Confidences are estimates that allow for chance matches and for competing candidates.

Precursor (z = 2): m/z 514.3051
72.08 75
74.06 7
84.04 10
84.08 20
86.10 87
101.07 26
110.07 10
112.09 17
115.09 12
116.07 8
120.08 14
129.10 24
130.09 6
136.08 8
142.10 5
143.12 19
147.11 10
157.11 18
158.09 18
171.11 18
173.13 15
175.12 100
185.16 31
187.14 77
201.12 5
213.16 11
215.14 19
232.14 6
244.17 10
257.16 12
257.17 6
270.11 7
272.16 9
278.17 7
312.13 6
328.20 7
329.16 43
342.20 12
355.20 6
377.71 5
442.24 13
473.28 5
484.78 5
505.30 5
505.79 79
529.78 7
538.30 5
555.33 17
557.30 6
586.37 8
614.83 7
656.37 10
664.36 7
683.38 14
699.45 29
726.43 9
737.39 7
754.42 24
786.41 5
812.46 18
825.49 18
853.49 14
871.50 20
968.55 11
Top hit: RGDIIQAVR
Confidence: 99%
Modified residues: none
Molecular formula: C43H78N16O13
Monoisotopic mass: 1026.5934 Da
Intensity explained: 65%
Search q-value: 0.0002
From protein: Aluminum resistance family protein (Cthe_0794, A3DDK0)
Position in protein: 327-335
Order not fixed by the main ion series: G2-D3
Matched peaks:
m/z 175.12: y1
m/z 86.10: imm L/I
m/z 505.79: parent-17^2
m/z 72.08: imm V
m/z 329.16: b3
m/z 699.45: y6
m/z 101.07: imm Q
m/z 754.42: b7
m/z 871.50: y8
m/z 143.12: int(AV-28)
m/z 158.09: y1-17
m/z 825.49: a8
m/z 171.11: int(AV)
m/z 157.11: y1-18
m/z 555.33: b5
m/z 112.09: imm R-17
m/z 683.38: b6
m/z 853.49: b8
m/z 442.24: b4
m/z 257.16: y2-17
m/z 342.20: b6^2
m/z 84.04: imm Q-17
m/z 726.43: a7
m/z 586.37: y5
m/z 328.20: y3-17
m/z 278.17: b5^2
m/z 737.39: b7-17
m/z 312.13: b3-17
m/z 505.30: parent-18^2
m/z 473.28: y4
m/z 538.30: b5-17
m/z 377.71: b7^2

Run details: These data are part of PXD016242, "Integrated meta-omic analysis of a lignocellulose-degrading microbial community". Sample details: organism: SEM1b microbial consortium (Ruminiclostridium thermocellum, Coprothermobacter proteolyticus, Methanothermobacter thermautotrophicus and others); material: cells from culture; medium: spruce cellulose medium; time: 23 h. Protease: trypsin. Acquisition details: instrument Q Exactive, fragmentation HCD.